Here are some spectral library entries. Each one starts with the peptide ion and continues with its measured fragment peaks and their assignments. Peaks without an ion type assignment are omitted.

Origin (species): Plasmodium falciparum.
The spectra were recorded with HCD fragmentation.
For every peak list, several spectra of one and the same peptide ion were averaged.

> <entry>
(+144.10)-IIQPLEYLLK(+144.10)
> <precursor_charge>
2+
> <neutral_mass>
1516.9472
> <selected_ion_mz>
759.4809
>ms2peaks
136.076/74 Y immonium
145.109/61 cleaved tag
230.198/13 a1
258.193/28 b1
291.215/92 y1
340.186/9 int(PLE)
371.278/9 b2
404.299/100 y2
471.341/23 a3
499.337/88 b3
503.250/15 int(PLEY)
517.381/46 y3
565.343/8 y8-18(2+)
616.334/16 int(PLEYL)
680.446/42 y4
809.491/13 y5
838.513/10 b6
922.574/9 y6
1019.624/71 y7
Posterior probability: 0.99

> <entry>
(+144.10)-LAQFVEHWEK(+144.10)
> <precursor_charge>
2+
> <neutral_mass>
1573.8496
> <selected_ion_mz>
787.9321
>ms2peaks
110.071/29 H immonium
145.108/51 cleaved tag
159.092/8 W immonium
200.103/7 int(AQ)
230.198/16 a1
249.098/5 int(EH-18)
258.193/25 b1
267.109/8 int(EH)
291.215/100 y1
324.146/6 int(HW)
329.231/17 b2
347.172/6 int(AQF)
366.178/8 int(VEH)
402.247/31 y2-18
420.258/57 y2
429.295/23 a3
435.178/7 int(EHW-18)
453.189/8 int(EHW)
457.290/84 b3
485.268/5 b7(2+)
513.245/5 int(FVEH)
559.792/3 y7(2+)
576.363/31 a4
582.231/4 int(EHWE)
589.310/5 y3-17
604.359/68 b4
606.337/93 y3
615.312/5 y8-17(2+)
659.341/5 y9(2+)
675.432/6 a5
703.427/31 b5
725.388/3 y4-18
743.397/63 y4
778.927/9 parent-18(2+)
779.424/14 parent-17(2+)
804.473/4 a6
832.470/43 b6
854.428/12 y5-18
872.438/34 y5
941.534/7 a7
969.530/14 b7
971.508/27 y6
1118.576/18 y7
1284.651/5 b9
1317.673/15 y9
Posterior probability: 0.99

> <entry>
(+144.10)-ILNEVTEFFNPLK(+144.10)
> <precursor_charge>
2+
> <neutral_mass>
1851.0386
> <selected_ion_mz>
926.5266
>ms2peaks
145.109/27 cleaved tag
183.113/2 int(VT-18)
183.149/7 int(PL-28)
201.124/4 int(VT)
211.144/8 int(PL)
212.103/3 int(NP)
213.087/3 int(TE-18)
226.082/2 int(NE-18)
228.134/4 int(LN)
230.198/8 a1
231.098/3 int(TE)
244.093/5 int(NE)
258.193/15 b1
262.119/2 int(FN)
277.119/1 int(EF)
291.215/58 y1
343.162/2 int(NEV)
357.177/3 int(LNE)
371.278/8 b2
378.165/2 int(TEF)
404.299/13 y2
457.326/4 a3
483.342/6 y3-18
485.321/24 b3
501.352/100 y3
586.369/14 a4
597.384/2 y4-18
598.370/5 y4-17
614.363/61 b4
615.397/21 y4
685.436/4 a5
696.405/2 b5-17
713.432/24 b5
762.464/13 y5
796.469/7 b6-18
814.480/6 b6
909.532/11 y6
918.016/4 parent-17(2+)
943.522/12 b7
1020.563/2 y7-18
1038.574/5 y7
1062.595/2 a8
1090.589/6 b8
1139.620/10 y8
1238.691/6 y9
Posterior probability: 0.99

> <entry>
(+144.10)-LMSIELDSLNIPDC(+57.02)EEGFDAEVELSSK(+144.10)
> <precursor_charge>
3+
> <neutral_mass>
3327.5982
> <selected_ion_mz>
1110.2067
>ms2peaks
145.108/29 cleaved tag
173.128/13 int(SI-28)
200.139/14 int(LN-28)
201.123/27 int(SI)
213.087/24 int(PD)
228.134/29 int(LN)
229.118/23 int(LD)
291.215/94 y1
373.117/24 int(PDC(+57.02))
378.247/39 y2
458.256/23 b3-18
465.279/54 y3
476.266/31 b3
502.161/31 int(PDC(+57.02)E)
571.339/37 b4-18
578.364/42 y4
589.350/26 b4
631.203/21 int(PDC(+57.02)EE)
707.405/48 y5
718.394/100 b5
806.474/35 y6
831.477/37 b6
935.518/26 y7
946.504/60 b7
978.438/31 y16(2+)
1006.552/30 y8
1015.524/45 b8-18
1033.535/41 b8
1121.581/31 y9
1128.608/27 b9-18
1260.665/34 b10
1325.674/22 y11
Posterior probability: 0.99